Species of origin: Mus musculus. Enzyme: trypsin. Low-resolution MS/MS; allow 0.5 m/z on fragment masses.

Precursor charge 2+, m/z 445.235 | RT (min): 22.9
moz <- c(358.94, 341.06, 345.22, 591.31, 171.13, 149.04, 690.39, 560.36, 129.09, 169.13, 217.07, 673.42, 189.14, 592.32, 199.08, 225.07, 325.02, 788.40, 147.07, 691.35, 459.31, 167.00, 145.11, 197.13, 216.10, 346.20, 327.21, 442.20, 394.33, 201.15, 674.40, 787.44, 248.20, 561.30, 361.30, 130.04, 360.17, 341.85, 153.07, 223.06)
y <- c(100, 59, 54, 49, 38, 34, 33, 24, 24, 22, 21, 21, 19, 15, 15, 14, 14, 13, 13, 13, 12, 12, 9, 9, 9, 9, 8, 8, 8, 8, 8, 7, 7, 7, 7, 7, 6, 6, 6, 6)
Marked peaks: y1-H2O = 129.09; y1 = 147.07; a2 = 189.14; b2-H2O = 199.08; b2 = 217.07; y2 = 248.20; y3-H2O = 327.21; y3 = 345.22; y4-NH3 = 442.20; y4 = 459.31; y5 = 560.36; y5 13C = 561.30; y6 = 673.42; y6 13C = 674.40; y7 = 788.40
Hits:
  TDITNPTK (0.99)
Modified residues: none; Chemical formula: C37H64N10O15; Calculated monoisotopic mass: 888.4553 Da; Intensity explained: 34%; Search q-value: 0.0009; Measured neutral mass: 888.455 Da; Order taken from the database: none